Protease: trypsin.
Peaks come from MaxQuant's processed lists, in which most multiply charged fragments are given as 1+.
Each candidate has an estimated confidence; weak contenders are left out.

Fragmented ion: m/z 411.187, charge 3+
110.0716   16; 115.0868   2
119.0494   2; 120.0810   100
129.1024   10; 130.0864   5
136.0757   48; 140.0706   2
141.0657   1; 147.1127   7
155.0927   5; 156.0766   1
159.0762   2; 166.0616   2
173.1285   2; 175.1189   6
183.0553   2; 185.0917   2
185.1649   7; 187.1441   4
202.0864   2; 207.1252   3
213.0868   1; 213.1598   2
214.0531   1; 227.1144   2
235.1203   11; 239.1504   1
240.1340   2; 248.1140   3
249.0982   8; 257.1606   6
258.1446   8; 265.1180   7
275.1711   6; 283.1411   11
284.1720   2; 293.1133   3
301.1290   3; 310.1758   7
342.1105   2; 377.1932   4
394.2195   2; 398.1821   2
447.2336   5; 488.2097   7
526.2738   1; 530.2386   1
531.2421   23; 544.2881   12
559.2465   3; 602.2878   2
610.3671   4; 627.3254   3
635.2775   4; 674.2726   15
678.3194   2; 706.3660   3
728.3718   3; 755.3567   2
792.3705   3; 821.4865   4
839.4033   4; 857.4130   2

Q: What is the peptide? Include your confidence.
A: FYETM[Oxidation]PHYK, probability 0.99

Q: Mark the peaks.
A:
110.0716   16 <imm H>; 115.0868   2 <?>
119.0494   2 <?>; 120.0810   100 <imm F>
129.1024   10 <y1-H2O>; 130.0864   5 <y1-NH3>
136.0757   48 <imm Y>; 140.0706   2 <?>
141.0657   1 <?>; 147.1127   7 <y1>
155.0927   5 <?>; 156.0766   1 <?>
159.0762   2 <?>; 166.0616   2 <?>
173.1285   2 <?>; 175.1189   6 <?>
183.0553   2 <?>; 185.0917   2 <?>
185.1649   7 <?>; 187.1441   4 <?>
202.0864   2 <?>; 207.1252   3 <internal PH-CO>
213.0868   1 <?>; 213.1598   2 <?>
214.0531   1 <?>; 227.1144   2 <?>
235.1203   11 <internal PH>; 239.1504   1 <?>
240.1340   2 <?>; 248.1140   3 <?>
249.0982   8 <?>; 257.1606   6 <?>
258.1446   8 <?>; 265.1180   7 <internal YE-CO>
275.1711   6 <?>; 283.1411   11 <a2>
284.1720   2 <?>; 293.1133   3 <internal YE>
301.1290   3 <internal HY>; 310.1758   7 <y2>
342.1105   2 <?>; 377.1932   4 <?>
394.2195   2 <?>; 398.1821   2 <internal PHY>
447.2336   5 <y3>; 488.2097   7 <?>
526.2738   1 <y4-H2O>; 530.2386   1 <?>
531.2421   23 <?>; 544.2881   12 <y4>
559.2465   3 <?>; 602.2878   2 <?>
610.3671   4 <?>; 627.3254   3 <y5-CH4SO>
635.2775   4 <?>; 674.2726   15 <?>
678.3194   2 <?>; 706.3660   3 <?>
728.3718   3 <y6-CH4SO>; 755.3567   2 <?>
792.3705   3 <y6>; 821.4865   4 <?>
839.4033   4 <?>; 857.4130   2 <y7-CH4SO>

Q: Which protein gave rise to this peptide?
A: Small ribosomal subunit protein uS5m (LOC118275607, A0A2H1WPZ6, Spodoptera frugiperda), residues 375 to 383; number of other genes with the same peptide: 2.

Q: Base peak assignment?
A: m/z 120.0810 corresponds to imm F, i.e. the immonium ion of phenylalanine.

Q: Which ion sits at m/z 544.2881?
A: The peak at m/z 544.2881 belongs to y4, i.e. the last 4 residues (PHYK), charge 1+.